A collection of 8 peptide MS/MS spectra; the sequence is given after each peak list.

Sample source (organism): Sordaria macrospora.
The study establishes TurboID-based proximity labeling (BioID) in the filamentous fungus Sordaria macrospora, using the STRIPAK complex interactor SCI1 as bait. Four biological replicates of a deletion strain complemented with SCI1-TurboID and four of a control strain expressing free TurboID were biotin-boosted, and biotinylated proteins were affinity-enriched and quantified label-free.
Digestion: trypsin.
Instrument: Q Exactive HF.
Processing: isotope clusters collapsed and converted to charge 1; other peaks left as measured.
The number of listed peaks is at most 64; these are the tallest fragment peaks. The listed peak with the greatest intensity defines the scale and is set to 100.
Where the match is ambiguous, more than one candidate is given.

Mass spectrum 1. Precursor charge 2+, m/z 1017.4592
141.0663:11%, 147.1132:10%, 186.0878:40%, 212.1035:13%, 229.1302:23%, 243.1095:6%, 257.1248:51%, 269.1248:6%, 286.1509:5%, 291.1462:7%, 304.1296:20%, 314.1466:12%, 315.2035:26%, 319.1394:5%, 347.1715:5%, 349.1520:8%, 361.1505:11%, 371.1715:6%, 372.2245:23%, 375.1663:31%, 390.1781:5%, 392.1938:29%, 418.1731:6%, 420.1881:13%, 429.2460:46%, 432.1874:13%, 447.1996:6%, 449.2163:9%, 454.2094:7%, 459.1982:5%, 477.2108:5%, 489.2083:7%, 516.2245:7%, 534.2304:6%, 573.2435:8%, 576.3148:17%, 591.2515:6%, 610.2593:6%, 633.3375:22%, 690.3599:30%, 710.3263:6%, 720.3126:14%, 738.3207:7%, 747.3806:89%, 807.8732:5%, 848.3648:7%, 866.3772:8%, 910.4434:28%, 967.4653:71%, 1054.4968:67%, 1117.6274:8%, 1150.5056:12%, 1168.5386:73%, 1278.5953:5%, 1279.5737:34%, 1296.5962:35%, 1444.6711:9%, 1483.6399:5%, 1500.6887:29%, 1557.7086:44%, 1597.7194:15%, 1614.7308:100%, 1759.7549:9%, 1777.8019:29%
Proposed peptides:
1. GGAAYGGGFQNSGYGGGFGGPAK [99%]
Ion assignments:
147.1132 → y1
186.0878 → b3
212.1035 → int GGP
229.1302 → a4
243.1095 → int QN
257.1248 → b4
315.2035 → y3
319.1394 → int GGGF
349.1520 → int AYGG
372.2245 → y4
390.1781 → int FQN
392.1938 → a5
420.1881 → b5
429.2460 → y5
447.1996 → int GFQN
449.2163 → a6
459.1982 → b6-H2O
477.2108 → b6
516.2245 → b7-H2O
534.2304 → b7
573.2435 → b8-H2O
576.3148 → y6
591.2515 → b8
633.3375 → y7
690.3599 → y8
710.3263 → a9
720.3126 → b9-H2O
738.3207 → b9
747.3806 → y9
807.8732 → y18(2+)
848.3648 → b10-H2O
866.3772 → b10
910.4434 → y10
967.4653 → y11
1054.4968 → y12
1168.5386 → y13
1278.5953 → y14-H2O
1279.5737 → y14-NH3
1296.5962 → y14
1500.6887 → y16
1557.7086 → y17
1597.7194 → y18-NH3
1614.7308 → y18
1777.8019 → y19

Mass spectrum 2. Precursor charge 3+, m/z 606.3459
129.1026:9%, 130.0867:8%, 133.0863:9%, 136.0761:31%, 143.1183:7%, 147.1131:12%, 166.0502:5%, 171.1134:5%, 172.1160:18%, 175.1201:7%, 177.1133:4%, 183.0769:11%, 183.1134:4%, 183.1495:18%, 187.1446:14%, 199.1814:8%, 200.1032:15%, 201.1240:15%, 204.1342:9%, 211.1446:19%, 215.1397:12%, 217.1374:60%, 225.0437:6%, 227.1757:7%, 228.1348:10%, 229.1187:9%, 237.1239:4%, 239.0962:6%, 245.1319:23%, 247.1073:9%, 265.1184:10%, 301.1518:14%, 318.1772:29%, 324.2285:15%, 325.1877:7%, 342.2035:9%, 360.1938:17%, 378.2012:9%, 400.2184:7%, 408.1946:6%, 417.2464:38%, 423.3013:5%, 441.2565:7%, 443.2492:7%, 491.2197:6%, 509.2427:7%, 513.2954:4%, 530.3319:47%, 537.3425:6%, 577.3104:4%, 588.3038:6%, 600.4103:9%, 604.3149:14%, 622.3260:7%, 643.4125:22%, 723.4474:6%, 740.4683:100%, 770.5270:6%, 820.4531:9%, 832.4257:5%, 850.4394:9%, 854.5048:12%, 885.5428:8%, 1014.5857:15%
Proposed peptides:
1. MLYTLLDINPLIVNGK [99%]
Ion assignments:
129.1026 → y1-H2O
130.0867 → y1-NH3
136.0761 → immonium Y
147.1131 → y1
183.1495 → int PL-CO
187.1446 → int TL-CO
199.1814 → int LL-CO
201.1240 → int LD-CO
204.1342 → y2
211.1446 → int PL
215.1397 → int TL
217.1374 → a2
227.1757 → int LL
228.1348 → int IN
229.1187 → int LD
237.1239 → int YT-CO
245.1319 → b2
247.1073 → int YT-H2O
265.1184 → int YT
301.1518 → y3-NH3
318.1772 → y3
324.2285 → int PLI
325.1877 → int INP
342.2035 → int LLD
360.1938 → int LYT-H2O
378.2012 → int LYT
400.2184 → y4-NH3
408.1946 → b3
417.2464 → y4
443.2492 → int TLLD
509.2427 → b4
530.3319 → y5
537.3425 → int PLIVN
604.3149 → b5-H2O
622.3260 → b5
643.4125 → y6
723.4474 → y7-NH3
740.4683 → y7
832.4257 → b7-H2O
850.4394 → b7
854.5048 → y8

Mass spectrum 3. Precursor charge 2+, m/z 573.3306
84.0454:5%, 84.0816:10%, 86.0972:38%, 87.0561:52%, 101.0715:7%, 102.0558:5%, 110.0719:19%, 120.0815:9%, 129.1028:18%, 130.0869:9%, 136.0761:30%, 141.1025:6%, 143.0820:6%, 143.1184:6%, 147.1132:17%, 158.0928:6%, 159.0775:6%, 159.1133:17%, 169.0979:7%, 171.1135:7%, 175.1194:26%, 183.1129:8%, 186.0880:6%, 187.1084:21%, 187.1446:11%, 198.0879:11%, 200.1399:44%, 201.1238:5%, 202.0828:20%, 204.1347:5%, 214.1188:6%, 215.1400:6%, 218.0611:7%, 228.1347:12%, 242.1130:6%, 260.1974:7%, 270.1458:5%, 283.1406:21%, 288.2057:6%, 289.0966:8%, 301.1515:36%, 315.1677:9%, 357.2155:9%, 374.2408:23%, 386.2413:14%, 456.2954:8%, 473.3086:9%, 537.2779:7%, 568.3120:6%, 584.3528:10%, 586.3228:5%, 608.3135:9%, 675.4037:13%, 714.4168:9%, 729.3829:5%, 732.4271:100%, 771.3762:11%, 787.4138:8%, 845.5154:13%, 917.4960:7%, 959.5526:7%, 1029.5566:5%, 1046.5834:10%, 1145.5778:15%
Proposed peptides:
1. VSNIGTTVNIK [99%]
Ion assignments:
84.0816 → immonium K-NH3
86.0972 → immonium L/I
87.0561 → immonium N
129.1028 → y1-H2O
130.0869 → y1-NH3
143.1184 → int IG-CO
147.1132 → y1
159.0775 → int GT
159.1133 → a2
169.0979 → b2-H2O
171.1135 → int IG
183.1129 → int TV-H2O
187.1084 → b2
200.1399 → int NI-CO
201.1238 → int TV
202.0828 → int SN
214.1188 → int VN
228.1347 → int NI
260.1974 → y2
283.1406 → b3-H2O
301.1515 → b3
315.1677 → int SNI
357.2155 → y3-NH3
374.2408 → y3
473.3086 → y4
675.4037 → y6
714.4168 → y7-H2O
732.4271 → y7
845.5154 → y8
959.5526 → y9
1029.5566 → y10-NH3
1046.5834 → y10

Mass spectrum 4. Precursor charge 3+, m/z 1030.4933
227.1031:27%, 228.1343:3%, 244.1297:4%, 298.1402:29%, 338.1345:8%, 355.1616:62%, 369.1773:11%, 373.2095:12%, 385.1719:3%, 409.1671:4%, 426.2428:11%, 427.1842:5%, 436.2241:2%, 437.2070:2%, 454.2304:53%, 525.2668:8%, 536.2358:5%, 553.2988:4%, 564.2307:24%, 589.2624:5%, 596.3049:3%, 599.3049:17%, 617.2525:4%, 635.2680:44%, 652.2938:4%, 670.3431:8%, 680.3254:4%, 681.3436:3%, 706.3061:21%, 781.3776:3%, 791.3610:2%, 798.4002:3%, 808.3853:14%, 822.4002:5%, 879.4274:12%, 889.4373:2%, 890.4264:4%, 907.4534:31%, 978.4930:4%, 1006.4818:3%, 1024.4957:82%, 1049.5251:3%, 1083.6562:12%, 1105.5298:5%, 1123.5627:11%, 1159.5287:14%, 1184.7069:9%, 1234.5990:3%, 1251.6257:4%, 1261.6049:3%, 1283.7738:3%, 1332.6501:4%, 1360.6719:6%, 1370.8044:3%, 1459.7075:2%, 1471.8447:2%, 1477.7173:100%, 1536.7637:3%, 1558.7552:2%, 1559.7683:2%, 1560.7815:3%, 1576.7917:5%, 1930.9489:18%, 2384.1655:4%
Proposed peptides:
1. (-17.03)-QPEPEAAPEQVPEQVPEQVPEQAPEPEK [99%]
Ion assignments:
227.1031 → int PE
228.1343 → int QV
298.1402 → int PEA
338.1345 → b3
355.1616 → int PEQ
369.1773 → int PEAA
373.2095 → y3
427.1842 → int EPEA
454.2304 → int PEQV
536.2358 → a5
564.2307 → b5
599.3049 → y5
617.2525 → b6-H2O
635.2680 → b6
652.2938 → int PEQAPE
670.3431 → y6
680.3254 → int PEQVPE
706.3061 → b7
781.3776 → y7-NH3
798.4002 → y7
1006.4818 → y9-H2O
1024.4957 → y9
1123.5627 → y10
1159.5287 → b11
1234.5990 → y11-NH3
1251.6257 → y11
1459.7075 → y13-H2O
1477.7173 → y13
1559.7683 → y14-NH3
1560.7815 → y14-NH3 M+1
1576.7917 → y14
1930.9489 → y17
2384.1655 → y21

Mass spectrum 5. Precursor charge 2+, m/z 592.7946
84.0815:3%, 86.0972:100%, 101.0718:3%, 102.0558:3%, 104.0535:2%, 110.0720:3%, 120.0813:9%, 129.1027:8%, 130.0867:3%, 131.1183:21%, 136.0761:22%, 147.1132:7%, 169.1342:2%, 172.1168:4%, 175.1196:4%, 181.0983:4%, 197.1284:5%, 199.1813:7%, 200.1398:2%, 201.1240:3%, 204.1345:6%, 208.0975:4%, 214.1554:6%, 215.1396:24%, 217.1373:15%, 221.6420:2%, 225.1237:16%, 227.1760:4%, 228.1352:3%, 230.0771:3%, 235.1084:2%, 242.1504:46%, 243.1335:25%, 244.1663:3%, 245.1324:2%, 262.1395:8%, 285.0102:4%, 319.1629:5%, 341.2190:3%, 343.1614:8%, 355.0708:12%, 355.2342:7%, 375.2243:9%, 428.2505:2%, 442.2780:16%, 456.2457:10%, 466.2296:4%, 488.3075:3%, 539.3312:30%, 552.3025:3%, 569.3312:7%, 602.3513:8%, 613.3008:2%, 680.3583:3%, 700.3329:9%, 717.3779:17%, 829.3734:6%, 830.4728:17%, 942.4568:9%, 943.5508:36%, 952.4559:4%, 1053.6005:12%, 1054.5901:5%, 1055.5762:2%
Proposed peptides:
1. IEIESFFDGK [99%]
Ion assignments:
84.0815 → immonium K-NH3
86.0972 → immonium L/I
102.0558 → immonium E
120.0813 → immonium F
129.1027 → y1-H2O
130.0867 → y1-NH3
147.1132 → y1
204.1345 → y2
215.1396 → a2
225.1237 → b2-H2O
243.1335 → b2
319.1629 → y3
466.2296 → y4
613.3008 → y5
700.3329 → y6
829.3734 → y7
942.4568 → y8

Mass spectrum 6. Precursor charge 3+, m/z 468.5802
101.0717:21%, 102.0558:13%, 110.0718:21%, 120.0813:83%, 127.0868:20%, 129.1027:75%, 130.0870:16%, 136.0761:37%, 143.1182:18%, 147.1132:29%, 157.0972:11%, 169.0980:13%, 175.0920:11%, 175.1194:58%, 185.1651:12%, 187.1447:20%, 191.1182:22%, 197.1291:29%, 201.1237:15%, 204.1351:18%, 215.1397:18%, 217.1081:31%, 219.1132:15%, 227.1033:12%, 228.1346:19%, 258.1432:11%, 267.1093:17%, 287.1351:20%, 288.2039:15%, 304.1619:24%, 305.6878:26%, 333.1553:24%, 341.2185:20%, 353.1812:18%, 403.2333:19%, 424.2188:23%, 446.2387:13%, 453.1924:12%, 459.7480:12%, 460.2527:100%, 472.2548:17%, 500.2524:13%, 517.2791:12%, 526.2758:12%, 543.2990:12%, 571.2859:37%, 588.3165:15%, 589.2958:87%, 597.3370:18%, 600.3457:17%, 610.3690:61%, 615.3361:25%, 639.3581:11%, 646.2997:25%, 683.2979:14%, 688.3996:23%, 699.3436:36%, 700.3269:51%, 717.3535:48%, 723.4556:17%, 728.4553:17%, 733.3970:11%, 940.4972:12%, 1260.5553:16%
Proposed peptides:
1. FANLAAVQEGVER [99%]
Ion assignments:
101.0717 → immonium Q
102.0558 → immonium E
120.0813 → immonium F
129.1027 → int GV-CO
157.0972 → int GV
175.1194 → y1
191.1182 → a2
219.1132 → b2
228.1346 → int NL
287.1351 → y2-NH3
304.1619 → y2
333.1553 → b3
403.2333 → y3
446.2387 → b4
460.2527 → y4
500.2524 → b5-NH3
517.2791 → b5
571.2859 → b6-NH3
588.3165 → b6
589.2958 → y5
699.3436 → y6-H2O
700.3269 → y6-NH3
717.3535 → y6

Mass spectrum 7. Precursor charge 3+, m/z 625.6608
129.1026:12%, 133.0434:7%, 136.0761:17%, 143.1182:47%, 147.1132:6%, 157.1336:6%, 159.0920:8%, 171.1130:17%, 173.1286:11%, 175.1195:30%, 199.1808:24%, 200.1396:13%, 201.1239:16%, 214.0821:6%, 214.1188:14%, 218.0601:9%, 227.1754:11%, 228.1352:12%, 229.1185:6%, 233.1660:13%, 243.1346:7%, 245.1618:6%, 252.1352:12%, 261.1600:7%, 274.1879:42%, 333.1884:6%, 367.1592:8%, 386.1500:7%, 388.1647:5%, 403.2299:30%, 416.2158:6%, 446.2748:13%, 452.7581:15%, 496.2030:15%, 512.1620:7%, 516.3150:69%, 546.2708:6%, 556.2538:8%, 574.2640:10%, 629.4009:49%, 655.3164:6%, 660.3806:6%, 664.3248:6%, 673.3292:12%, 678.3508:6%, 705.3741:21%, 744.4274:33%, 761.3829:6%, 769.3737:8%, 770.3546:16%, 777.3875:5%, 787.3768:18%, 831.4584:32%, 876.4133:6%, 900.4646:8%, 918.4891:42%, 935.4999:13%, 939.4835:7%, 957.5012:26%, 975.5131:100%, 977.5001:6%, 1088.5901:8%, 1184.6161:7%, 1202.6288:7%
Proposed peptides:
1. GIGC(+57.02)SVVNIGSSDIIEVR [99%]
Ion assignments:
133.0434 → immonium C(cam)
143.1182 → a2
171.1130 → b2
175.1195 → y1
199.1808 → int II-CO
200.1396 → a3
201.1239 → int DI-CO
214.1188 → int VN
218.0601 → int GC(+57.02)
227.1754 → int II
228.1352 → b3
229.1185 → int DI
243.1346 → int IE
274.1879 → y2
388.1647 → b4
403.2299 → y3
516.3150 → y4
546.2708 → a6
556.2538 → b6-H2O
574.2640 → b6
629.4009 → y5
655.3164 → b7-H2O
673.3292 → b7
744.4274 → y6
769.3737 → b8-H2O
770.3546 → b8-NH3
787.3768 → b8
831.4584 → y7
900.4646 → b9
918.4891 → y8
939.4835 → b10-H2O
975.5131 → y9
1088.5901 → y10
1184.6161 → y11-H2O
1202.6288 → y11

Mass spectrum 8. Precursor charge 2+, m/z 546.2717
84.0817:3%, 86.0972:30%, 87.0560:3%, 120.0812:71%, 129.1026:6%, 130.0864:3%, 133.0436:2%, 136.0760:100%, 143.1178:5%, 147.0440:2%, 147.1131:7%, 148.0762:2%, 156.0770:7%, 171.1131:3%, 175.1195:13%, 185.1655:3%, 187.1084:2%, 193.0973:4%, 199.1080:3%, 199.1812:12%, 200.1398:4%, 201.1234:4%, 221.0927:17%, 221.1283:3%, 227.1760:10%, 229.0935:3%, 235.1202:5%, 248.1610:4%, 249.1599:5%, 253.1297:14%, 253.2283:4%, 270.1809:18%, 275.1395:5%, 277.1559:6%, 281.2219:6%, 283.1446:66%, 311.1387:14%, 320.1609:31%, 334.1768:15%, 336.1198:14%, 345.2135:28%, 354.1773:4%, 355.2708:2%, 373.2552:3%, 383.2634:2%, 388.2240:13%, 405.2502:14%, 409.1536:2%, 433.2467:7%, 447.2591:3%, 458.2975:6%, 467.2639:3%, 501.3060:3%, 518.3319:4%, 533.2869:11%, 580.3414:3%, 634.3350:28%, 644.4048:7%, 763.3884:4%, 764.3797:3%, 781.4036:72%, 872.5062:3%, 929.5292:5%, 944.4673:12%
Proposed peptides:
1. FYFTC(+57.02)VVR [99%]
Ion assignments:
120.0812 → immonium F
133.0436 → immonium C(cam)
136.0760 → immonium Y
175.1195 → y1
283.1446 → a2
311.1387 → b2
373.2552 → y3
409.1536 → int FTC(+57.02)
533.2869 → y4
634.3350 → y5
763.3884 → y6-H2O
764.3797 → y6-NH3
781.4036 → y6
944.4673 → y7